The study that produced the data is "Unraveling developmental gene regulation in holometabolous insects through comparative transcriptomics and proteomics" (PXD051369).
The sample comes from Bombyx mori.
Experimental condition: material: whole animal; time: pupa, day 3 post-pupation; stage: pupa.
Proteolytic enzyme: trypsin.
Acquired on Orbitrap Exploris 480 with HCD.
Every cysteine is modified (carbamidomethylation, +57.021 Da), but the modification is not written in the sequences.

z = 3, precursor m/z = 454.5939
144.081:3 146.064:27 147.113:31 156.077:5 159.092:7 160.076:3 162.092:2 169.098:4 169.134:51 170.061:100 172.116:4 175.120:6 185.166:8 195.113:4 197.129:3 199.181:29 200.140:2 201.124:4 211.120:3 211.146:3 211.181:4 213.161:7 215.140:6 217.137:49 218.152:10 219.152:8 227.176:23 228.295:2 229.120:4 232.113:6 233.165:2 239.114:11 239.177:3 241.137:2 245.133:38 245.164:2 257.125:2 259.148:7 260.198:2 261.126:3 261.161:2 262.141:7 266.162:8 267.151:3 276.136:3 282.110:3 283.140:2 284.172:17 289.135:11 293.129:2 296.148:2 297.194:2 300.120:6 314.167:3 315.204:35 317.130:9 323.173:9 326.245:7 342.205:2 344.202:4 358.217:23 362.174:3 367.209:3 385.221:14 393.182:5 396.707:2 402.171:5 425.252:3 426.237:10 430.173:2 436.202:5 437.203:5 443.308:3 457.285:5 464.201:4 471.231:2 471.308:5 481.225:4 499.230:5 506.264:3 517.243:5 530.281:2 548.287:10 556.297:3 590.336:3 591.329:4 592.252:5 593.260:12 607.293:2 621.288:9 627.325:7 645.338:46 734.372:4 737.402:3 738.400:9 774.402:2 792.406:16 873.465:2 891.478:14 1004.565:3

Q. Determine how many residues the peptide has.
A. 11 residues long.

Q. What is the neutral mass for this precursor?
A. 1360.760 Da. Working: subtract the proton mass 1.00728 from the m/z, then multiply by 3.

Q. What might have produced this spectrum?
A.
  LMLIVFPYTHK | 0.99

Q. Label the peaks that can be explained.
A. 147.113 [y1], 217.137 [a2], 245.133 [b2], 266.162 [y2-H2O], 284.172 [y2], 314.167 [y5-H2O^2+], 323.173 [y5^2+], 326.245 [LIV internal], 358.217 [b3], 362.174 [PYT internal], 367.209 [y3-H2O], 385.221 [y3], 396.707 [y6^2+], 457.285 [MLIV internal], 499.230 [PYTH internal], 548.287 [y4], 627.325 [y5-H2O], 645.338 [y5], 774.402 [y6-H2O], 792.406 [y6], 873.465 [y7-H2O], 891.478 [y7], 1004.565 [y8]

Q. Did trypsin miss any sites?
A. No missed cleavages.